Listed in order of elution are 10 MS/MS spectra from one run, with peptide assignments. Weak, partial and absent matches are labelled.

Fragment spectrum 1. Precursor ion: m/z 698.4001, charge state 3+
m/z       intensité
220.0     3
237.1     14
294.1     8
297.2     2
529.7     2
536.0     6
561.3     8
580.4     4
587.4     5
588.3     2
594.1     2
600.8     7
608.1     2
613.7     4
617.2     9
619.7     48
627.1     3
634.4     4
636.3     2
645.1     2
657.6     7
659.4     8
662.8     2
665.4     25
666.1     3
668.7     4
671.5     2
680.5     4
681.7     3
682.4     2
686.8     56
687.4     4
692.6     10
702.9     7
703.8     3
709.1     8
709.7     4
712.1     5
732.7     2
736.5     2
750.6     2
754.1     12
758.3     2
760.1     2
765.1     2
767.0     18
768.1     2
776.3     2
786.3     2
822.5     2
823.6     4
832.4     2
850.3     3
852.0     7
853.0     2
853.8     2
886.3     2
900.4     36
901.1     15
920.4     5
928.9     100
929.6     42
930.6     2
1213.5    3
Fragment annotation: 587.4: y3 +PNK(tmt) | 580.4: y6++ +TNK(tmt) | 702.9: y9++ +SGT | 767.0: y10++ +Q | 823.6: y11++ +I | 852.0: y12++ +G | 900.4: y13++ +P | 928.9: y14++ +G | 619.7: y14+++ | 665.4: y15+++ +H | 237.1: b2 +VH | 294.1: b3 +G | 561.3: b6 +PGI | 776.3: b8 +QS | 754.1: b13++ | 692.6: p-H2O+++ | 588.3: y3 isotope
Top hit: VHGPGIQSGTTNK(tmt)PNK(tmt) (very high)
Bonds covered: 10 of 15 | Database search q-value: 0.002 | Order taken from the database: G9-T10, T11-K13, P14-K16

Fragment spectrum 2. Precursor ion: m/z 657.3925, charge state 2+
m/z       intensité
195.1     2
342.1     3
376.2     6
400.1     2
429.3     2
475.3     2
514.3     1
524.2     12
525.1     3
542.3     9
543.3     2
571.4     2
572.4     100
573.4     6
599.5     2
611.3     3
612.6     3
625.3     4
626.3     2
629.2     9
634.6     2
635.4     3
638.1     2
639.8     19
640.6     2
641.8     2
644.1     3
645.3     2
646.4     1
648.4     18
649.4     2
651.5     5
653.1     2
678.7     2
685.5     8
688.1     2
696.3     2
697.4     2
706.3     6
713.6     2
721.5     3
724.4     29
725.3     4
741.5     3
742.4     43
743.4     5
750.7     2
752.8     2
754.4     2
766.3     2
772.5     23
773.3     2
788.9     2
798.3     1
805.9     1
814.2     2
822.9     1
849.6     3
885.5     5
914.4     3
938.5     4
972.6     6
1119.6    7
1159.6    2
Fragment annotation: 376.2: y1 +K(tmt) | 475.3: y2 +V | 572.4: y3 +P | 685.5: y4 +I | 772.5: y5 +S | 885.5: y6 +I | 972.6: y7 +S | 1119.6: y8 +F | 195.1: b2 +GH | 342.1: b3 +F | 542.3: b5 +SI | 629.2: b6 +S | 742.4: b7 +I | 938.5: b9 +PV | 524.2: b5-H2O | 611.3: b6-H2O | 724.4: b7-H2O | 648.4: p-H2O++ | 525.1: b5-H2O isotope | 543.3: b5 isotope | 573.4: y3 isotope | 725.3: b7-H2O isotope | 743.4: b7 isotope | 773.3: y5 isotope
Top hit: GHFSISIPVK(tmt) (very high)
Bonds covered: 8 of 9 | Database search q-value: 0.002 | Order taken from the database: G1-H2

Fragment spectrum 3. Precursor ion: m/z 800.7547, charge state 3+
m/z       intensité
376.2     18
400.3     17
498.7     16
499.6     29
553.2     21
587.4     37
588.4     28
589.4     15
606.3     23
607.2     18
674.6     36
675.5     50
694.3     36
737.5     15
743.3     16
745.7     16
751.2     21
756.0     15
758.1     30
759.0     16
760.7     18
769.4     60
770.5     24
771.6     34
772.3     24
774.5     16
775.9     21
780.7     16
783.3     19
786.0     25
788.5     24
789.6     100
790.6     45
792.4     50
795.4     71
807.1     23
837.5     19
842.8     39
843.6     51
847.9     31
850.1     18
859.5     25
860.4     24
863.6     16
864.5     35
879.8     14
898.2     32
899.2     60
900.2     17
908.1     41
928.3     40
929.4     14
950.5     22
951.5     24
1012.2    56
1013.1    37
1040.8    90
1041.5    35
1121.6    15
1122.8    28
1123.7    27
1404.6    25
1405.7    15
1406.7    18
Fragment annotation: 376.2: y1 +K(tmt) | 587.4: y3 +PN | 674.6: y4 +S | 788.5: y5 +N | 859.5: y6 +A | 498.7: y7++ +H | 769.4: y12++ | 898.2: y14++ +PC(cam) | 606.3: b3 +(tmt)-QFT | 1404.6: b10 | 771.6: b11++ +H | 807.1: b12++ +A | 1405.7: b10 isotope
Top hit: (tmt)-QFTPC(cam)Q(deam)LLADHANSPNK(tmt) (moderate); or (tmt)-Q(deam)FTPC(cam)QLLADHANSPNK(tmt) (very low); or (tmt)-QFTPC(cam)QLLADHANSPNK(tmt) selected as M+1 (very low)

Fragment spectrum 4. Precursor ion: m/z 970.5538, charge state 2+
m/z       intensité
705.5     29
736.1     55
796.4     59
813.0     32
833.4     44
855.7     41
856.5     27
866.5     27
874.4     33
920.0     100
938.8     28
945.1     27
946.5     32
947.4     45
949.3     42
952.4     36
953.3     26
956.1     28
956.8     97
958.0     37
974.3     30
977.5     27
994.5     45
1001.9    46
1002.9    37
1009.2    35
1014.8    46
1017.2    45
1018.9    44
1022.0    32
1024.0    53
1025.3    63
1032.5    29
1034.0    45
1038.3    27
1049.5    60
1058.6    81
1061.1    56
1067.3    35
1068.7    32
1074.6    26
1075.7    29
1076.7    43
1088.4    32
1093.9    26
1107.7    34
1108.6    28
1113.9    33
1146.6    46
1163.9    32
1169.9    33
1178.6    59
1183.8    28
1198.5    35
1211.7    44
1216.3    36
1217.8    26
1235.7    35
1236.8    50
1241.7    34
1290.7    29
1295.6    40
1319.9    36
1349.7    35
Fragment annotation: 866.5: y6 | 994.5: y7 +Q | 1107.7: y8 +L | 1235.7: y9 +Q | 705.5: b4 | 833.4: b5 +Q | 946.5: b6 +L | 1074.6: b7 +Q | 977.5: y7-NH3 | 1217.8: y9-H2O | 1108.6: y8 isotope
Top hit: (tmt)-AYQLQLQAASNFK(tmt) (low)

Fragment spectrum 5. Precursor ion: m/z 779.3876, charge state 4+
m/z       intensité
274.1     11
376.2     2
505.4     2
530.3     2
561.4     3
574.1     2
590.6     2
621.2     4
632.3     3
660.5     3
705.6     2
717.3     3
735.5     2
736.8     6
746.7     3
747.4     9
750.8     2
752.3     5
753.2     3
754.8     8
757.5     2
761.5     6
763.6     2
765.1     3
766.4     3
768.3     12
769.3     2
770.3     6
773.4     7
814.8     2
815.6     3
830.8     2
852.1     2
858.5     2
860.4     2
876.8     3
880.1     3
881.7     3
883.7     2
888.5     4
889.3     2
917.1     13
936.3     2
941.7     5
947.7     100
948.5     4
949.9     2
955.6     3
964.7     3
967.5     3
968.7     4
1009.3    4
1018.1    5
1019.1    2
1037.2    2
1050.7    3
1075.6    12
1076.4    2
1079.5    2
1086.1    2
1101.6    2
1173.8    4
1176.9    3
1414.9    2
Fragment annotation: 274.1: y2 +VR | 888.5: y15++ | 917.1: y16++ +G | 967.5: y17++ +T | 1018.1: y18++ +T | 1075.6: y19++ +D | 1173.8: y21++ +PV | 621.2: b4 | 768.3: b5 +F | 1079.5: b8 +PVD | 766.4: y7-H2O | 947.7: b24+++ or y8 | 769.3: b5 isotope
Top hit: (tmt)-GSSC(cam)FPVDTTGFC(cam)LHSAIYAARPDVR selected as M+1 (very high)
Bonds covered: 8 of 25 | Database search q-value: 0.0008 | Order taken from the database: G1-C4, P6-V7, F12-D24, V25-R26

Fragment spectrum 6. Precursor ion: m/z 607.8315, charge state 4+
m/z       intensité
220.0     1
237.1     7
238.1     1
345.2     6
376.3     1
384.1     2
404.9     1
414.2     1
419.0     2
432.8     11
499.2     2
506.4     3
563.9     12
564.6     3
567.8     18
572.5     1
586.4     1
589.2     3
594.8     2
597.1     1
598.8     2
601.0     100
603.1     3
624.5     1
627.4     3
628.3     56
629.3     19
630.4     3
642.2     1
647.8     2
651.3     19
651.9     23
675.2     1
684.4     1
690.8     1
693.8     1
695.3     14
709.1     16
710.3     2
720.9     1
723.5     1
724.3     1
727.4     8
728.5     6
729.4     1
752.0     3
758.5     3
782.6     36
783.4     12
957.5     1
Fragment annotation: 345.2: y3 +VAR | 651.3: y12++ | 709.1: y13++ +D | 782.6: y14++ +F | 567.8: y15+++ +H | 727.4: b5 | 432.8: b6++ +H | 506.4: b7++ +F | 563.9: b8++ +D | 695.3: b17+++ | 601.0: y16+++ or b14+++ | 628.3: y6 or b4
Top hit: (tmt)-AIVDVHFDPTTAFRAPDVAR selected as M+1 (very high)
Bonds covered: 5 of 19 | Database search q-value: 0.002 | Order taken from the database: A1-V5, P9-D17, V18-R20

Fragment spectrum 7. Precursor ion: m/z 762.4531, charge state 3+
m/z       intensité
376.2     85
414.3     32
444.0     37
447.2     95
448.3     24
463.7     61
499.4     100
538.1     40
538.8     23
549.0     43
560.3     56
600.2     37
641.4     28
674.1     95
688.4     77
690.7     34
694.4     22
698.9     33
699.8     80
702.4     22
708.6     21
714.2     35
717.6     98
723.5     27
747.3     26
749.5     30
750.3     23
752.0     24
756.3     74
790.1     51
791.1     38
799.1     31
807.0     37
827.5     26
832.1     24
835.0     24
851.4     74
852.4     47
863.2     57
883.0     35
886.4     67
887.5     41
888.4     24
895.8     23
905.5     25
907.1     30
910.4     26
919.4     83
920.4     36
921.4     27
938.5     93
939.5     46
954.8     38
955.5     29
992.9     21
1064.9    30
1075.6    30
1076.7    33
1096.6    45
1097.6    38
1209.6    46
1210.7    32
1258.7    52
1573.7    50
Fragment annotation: 376.2: y1 +K(tmt) | 447.2: y2 +A | 560.3: y3 +L | 688.4: y4 +Q | 851.4: y5 +Y | 938.5: y6 +S | 1075.6: y7 +H | 992.9: y16++ | 600.2: b4 | 827.5: b6 +IN | 499.4: b8++ +VA | 1096.6: b9 +V | 549.0: b9++ | 1209.6: b10 +L | 674.1: b11++ +H | 717.6: b12++ +S | 799.1: b13++ +Y | 863.2: b14++ +Q | 919.4: b15++ +L | 954.8: b16++ +A | 708.6: b12-H2O++ | 910.4: b15-H2O++ | 756.3: p-H2O+++ | 448.3: y2 isotope | 852.4: y5 isotope | 939.5: y6 isotope | 1097.6: b9 isotope | 1210.7: b10 isotope
Top hit: (tmt)-AAVEINVAVLHSYQLAK(tmt) selected as M+1 (very high)
Bonds covered: 12 of 16 | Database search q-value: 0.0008 | Order taken from the database: A2-E4, I5-N6, V7-A8

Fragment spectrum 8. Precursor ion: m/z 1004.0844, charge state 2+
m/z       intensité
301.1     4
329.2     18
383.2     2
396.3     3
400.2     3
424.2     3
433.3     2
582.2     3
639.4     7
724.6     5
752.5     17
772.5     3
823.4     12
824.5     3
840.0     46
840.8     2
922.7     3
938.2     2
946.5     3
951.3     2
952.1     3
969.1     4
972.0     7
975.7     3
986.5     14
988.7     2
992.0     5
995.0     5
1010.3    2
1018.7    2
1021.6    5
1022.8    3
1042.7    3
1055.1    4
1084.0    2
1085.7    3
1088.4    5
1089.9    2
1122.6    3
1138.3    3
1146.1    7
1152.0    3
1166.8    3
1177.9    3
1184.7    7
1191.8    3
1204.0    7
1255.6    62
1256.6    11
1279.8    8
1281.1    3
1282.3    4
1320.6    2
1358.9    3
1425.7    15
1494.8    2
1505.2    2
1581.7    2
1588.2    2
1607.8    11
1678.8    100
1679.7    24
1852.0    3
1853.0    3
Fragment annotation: 400.2: y4 | 823.4: y9 | 986.5: y10 +Y | 1085.7: y11 +V | 1255.6: y13 +P(ox)G | 1425.7: y15 +GL | 1581.7: y17 +GV | 1678.8: y18 +P | 840.0: y18++ | 329.2: b1 +(tmt)-V | 582.2: b4 +PGV | 639.4: b5 +G | 752.5: b6 +L | 922.7: b8 +P(ox)G | 1021.6: b9 +V | 1184.7: b10 +Y | 1494.8: b14 | 1607.8: b15 +L | 383.2: y4-NH3 | 1166.8: b10-H2O | 301.1: a1 | 724.6: a6 | 824.5: y9 isotope | 1022.8: b9 isotope | 1256.6: y13 isotope | 1679.7: y18 isotope
Top hit: (tmt)-VPGVGLP(ox)GVYPGGVLPGAR (moderate)

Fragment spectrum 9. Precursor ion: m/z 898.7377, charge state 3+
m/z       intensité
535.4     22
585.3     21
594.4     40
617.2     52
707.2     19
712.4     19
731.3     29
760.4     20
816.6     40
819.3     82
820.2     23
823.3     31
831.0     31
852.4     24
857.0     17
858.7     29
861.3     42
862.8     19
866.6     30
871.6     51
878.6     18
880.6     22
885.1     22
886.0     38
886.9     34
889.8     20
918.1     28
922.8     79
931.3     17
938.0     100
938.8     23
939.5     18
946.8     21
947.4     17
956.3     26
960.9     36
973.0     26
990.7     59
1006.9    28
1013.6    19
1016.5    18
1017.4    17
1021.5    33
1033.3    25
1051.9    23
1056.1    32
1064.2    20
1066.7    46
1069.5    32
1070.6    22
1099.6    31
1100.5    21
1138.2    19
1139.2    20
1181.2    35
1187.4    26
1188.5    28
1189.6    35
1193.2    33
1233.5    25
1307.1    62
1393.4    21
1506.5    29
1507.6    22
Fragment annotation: 819.3: y6 | 1033.3: y8 +DV | 1187.4: y10 +PG | 594.4: y10++ | 731.3: y12++ +C(cam)N | 712.4: b4 | 956.3: b6 +PF | 1069.5: b7 +L | 1506.5: b10 +YC(cam)N | 831.0: b12++ +PG | 938.0: b14++ +DV | 1099.6: b16++ +C(cam)Y | 1181.2: b17++ +Y | 1016.5: y8-NH3 | 820.2: y6 isotope | 1070.6: b7 isotope | 1507.6: b10 isotope
Top hit: (tmt)-FSTM(ox)PFLYC(cam)NPGDVC(cam)YYASR selected as M+1 (moderate)

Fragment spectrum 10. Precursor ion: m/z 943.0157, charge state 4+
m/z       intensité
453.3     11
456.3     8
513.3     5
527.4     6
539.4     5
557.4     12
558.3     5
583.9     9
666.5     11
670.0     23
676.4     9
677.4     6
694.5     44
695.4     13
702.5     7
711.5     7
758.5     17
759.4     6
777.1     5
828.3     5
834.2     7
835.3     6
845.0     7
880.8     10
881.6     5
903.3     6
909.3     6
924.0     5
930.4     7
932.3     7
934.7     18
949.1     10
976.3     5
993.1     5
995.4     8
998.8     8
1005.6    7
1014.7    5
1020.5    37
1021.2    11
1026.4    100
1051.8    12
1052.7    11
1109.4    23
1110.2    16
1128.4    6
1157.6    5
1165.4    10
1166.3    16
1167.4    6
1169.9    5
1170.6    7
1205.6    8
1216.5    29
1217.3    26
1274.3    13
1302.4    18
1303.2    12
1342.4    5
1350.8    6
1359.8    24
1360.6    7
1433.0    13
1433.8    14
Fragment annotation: 758.5: y7 | 880.8: y14++ | 1051.8: y17++ +NDI | 1109.4: y18++ +D | 1216.5: y20++ +TL | 1302.4: y22++ +GN(deam) | 1433.0: y24++ +FN | 456.3: b2 +(tmt)-II | 557.4: b3 +T | 694.5: b4 +H | 453.3: b6++ +PN | 583.9: b8++ +FN | 670.0: b10++ +GN(deam) | 777.1: b12++ +TL | 949.1: b15++ +DND | 1005.6: b16++ +I | 539.4: b3-H2O | 676.4: b4-H2O | 1205.6: b9-H2O | 666.5: a4 | 558.3: b3 isotope | 695.4: b4 isotope | 759.4: y7 isotope
Top hit: (tmt)-IITHPNFNGN(deam)TLDNDIMLIK(tmt)LSSPATLNSR (low); or (tmt)-IITHPNFN(deam)GNTLDNDIMLIK(tmt)LSSPATLNSR (low)
Too few site-determining ions to place the modification firmly.

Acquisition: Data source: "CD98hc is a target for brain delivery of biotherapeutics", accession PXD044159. The sample comes from Homo sapiens. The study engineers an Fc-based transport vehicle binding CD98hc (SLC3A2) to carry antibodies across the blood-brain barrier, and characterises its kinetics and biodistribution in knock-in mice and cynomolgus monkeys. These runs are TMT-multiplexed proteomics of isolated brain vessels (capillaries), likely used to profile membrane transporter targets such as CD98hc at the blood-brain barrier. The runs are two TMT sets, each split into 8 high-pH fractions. The protein sample was treated with trypsin for digestion. Data were collected with CID fragmentation on Orbitrap Fusion. The fragment scans are low resolution (about ±0.5 m/z).